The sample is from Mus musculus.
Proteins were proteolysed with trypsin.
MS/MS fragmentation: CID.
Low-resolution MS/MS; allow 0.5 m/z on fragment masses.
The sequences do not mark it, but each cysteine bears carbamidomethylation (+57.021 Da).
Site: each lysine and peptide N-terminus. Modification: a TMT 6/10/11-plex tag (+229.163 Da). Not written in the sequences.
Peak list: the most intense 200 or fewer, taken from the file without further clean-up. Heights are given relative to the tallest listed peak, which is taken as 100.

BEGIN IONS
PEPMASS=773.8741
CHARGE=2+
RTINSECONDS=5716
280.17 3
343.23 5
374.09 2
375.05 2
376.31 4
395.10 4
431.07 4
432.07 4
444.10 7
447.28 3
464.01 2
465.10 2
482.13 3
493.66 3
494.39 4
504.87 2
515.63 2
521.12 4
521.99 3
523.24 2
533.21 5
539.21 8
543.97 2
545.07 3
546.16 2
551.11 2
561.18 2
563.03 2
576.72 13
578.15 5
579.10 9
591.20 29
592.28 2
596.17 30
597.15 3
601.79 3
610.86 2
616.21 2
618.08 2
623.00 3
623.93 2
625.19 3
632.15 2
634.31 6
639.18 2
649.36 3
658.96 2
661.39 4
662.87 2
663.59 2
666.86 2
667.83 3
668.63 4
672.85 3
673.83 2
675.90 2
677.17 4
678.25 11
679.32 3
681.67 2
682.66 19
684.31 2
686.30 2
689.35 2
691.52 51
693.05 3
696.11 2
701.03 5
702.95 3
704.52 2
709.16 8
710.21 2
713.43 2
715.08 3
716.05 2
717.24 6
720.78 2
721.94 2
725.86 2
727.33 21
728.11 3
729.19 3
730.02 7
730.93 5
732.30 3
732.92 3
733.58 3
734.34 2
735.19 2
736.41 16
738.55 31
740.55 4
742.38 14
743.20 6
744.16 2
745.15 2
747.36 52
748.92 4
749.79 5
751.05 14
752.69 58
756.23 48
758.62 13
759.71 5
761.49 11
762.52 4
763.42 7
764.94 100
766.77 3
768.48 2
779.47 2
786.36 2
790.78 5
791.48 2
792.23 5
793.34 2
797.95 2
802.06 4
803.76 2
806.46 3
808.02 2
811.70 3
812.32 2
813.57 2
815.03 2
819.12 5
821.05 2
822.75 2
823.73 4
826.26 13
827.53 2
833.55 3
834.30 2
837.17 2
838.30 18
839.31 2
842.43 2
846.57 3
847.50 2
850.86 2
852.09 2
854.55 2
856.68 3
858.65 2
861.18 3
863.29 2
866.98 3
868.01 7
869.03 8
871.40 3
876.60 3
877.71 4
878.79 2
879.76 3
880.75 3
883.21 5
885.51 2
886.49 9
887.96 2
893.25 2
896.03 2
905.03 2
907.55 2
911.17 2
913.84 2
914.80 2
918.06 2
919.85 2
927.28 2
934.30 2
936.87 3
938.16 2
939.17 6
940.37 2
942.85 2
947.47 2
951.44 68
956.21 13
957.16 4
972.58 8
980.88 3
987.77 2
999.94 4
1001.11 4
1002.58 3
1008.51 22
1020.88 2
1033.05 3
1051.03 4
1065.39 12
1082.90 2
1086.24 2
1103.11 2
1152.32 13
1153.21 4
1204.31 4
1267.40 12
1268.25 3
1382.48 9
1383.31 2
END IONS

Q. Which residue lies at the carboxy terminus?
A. Phenylalanine (F).

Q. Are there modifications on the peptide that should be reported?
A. No, there is none to report.

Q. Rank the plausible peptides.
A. LTFSCLGGSDNF
Confidence in the match: 99%
Also possible: none

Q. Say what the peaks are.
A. y3 = 395.10, b2 = 444.10, y4 = 482.13, y5 = 539.21, y6-NH3 = 579.10, b3 = 591.20, b3 M+1 = 592.28, y6 = 596.17, y6 M+1 = 597.15, b4 = 678.25, b4 M+1 = 679.32, y7 = 709.16, y7 M+1 = 710.21, parent-H2O 2+ = 764.94, b5 = 838.30, b5 M+1 = 839.31, y9-NH3 = 939.17, b6 = 951.44, y9 = 956.21, y9 M+1 = 957.16, b7 = 1008.51, b8 = 1065.39, b9 = 1152.32, b9 M+1 = 1153.21, y11 = 1204.31, b10 = 1267.40, b10 M+1 = 1268.25

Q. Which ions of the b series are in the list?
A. b2, b3, b4, b5, b6, b7, b8, b9 and b10.

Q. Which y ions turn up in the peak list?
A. y3, y4, y5, y6, y7, y9 and y11.

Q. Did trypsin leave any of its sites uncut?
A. Zero.

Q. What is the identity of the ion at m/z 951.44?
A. Peak m/z 951.44 -> b6: the first 6 residues (LTFSCL), charge 1+.